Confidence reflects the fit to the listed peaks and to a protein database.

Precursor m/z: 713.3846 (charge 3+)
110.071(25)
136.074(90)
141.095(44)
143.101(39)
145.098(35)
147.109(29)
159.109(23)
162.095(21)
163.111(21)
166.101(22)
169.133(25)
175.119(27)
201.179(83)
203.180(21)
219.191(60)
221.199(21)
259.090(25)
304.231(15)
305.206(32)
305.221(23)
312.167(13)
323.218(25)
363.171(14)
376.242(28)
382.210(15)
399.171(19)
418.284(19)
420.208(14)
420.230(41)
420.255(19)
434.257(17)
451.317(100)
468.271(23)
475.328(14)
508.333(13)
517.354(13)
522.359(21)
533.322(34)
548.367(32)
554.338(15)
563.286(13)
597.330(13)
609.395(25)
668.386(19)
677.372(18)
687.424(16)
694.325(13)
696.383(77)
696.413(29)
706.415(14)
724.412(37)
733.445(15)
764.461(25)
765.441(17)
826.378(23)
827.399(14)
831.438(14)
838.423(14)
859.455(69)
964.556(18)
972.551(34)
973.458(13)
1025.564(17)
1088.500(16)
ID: (+304.21)-DIYYIAADSVNSAK(+304.21)
How sure: confident, 99%
Could also be: none found
PTMs: an iTRAQ 8-plex tag on the N-terminus and an iTRAQ 8-plex tag on K14
Formula: C82[13C]14H152N22[15N]2O30
Explained intensity: 29%
Bond coverage: 7 of 13
Observed mass: 2137.132 Da
Marked peaks:
| m/z | ion |
|---|---|
| 136.074 | imm(Y) |
| 451.317 | y1 |
| 522.359 | y2 |
| 533.322 | b2 |
| 609.395 | y3 |
| 668.386 | a3 |
| 696.383 | b3 |
| 706.415 | y4-17 |
| 859.455 | b4 |
| 972.551 | b5 |
| 1025.564 | b6-18 |

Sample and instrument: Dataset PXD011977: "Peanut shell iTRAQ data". The sample analysed here came from Arachis hypogaea. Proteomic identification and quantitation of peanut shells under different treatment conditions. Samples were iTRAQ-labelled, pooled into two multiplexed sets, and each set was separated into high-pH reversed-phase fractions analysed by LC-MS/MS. Recorded for this sample: run type: fraction series; material: shell; extract: high-pH reversed-phase peptide fraction; itraq channels: mixed treatment conditions. Protein cleavage by trypsin. Instrument: TripleTOF 5600.